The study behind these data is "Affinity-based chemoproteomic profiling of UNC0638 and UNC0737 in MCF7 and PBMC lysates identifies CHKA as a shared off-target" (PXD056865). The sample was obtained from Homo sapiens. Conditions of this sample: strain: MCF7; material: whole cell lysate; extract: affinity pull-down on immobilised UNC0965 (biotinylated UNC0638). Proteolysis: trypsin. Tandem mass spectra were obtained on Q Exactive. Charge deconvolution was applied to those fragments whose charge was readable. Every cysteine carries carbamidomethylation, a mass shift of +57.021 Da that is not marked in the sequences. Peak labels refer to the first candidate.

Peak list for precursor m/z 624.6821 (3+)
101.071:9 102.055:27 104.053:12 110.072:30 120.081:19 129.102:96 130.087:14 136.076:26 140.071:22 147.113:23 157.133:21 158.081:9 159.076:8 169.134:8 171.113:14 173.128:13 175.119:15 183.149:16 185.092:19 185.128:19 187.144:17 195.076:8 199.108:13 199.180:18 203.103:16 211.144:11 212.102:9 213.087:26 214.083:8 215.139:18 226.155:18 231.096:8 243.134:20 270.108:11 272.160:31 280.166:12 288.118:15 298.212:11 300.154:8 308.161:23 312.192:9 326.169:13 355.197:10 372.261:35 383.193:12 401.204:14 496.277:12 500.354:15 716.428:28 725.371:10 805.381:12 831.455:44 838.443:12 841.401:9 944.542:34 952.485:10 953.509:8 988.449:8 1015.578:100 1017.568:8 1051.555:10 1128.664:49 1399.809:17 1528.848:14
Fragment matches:
147.113	y1 +K
372.261	y3 +PK
500.354	y4 +K
716.428	y6 +SE
831.455	y7 +D
944.542	y8 +L
1015.578	y9 +A
1128.664	y10 +I
1399.809	y13 +SAL
1528.848	y14 +E
231.096	b2 +ET
129.102	y1-H2O
130.087	y1-NH3
213.087	b2-H2O
326.169	b3-H2O
102.055	a1
203.103	a2
270.108	int. ESA-H2O
272.160	int. SAL
288.118	int. ESA
298.212	int. ALI
300.154	int. ALD
355.197	int. EKP
401.204	int. LESA
Matches: {"ETLESALIALDSEKPKK": 0.99}
PTMs: none
Chemical formula: C82H142N20O29
Calculated monoisotopic mass: 1871.0252 Da
Precursor mass error: -0.4 ppm
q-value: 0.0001
Protein: Histone-lysine N-methyltransferase EHMT1 (EHMT1, Q9H9B1)
Protein's organism: Homo sapiens
Observed mass: 1871.024 Da